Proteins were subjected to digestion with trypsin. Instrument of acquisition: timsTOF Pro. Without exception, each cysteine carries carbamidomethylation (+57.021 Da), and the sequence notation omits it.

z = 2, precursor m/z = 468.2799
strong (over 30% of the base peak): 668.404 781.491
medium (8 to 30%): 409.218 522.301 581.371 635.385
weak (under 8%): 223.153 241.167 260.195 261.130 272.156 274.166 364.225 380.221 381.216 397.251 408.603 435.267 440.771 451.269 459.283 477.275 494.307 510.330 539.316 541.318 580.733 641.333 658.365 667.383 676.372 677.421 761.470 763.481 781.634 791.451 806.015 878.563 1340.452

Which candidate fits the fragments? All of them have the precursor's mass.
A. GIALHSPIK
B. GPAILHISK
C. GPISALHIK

C, peptide GPISALHIK.

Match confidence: 0.99
Assignments: 668.404 [y6], 781.491 [y7], 581.371 [y5], 409.218 [internal SALH], 397.251 [y3], 510.330 [y4], 763.481 [y7-18], 676.372 [b7], 539.316 [b6], 459.283 [precursor-18(2+)], 658.365 [b7-18], 272.156 [internal ISA], 435.267 [internal ALHI], 380.221 [y3-17], 260.195 [y2]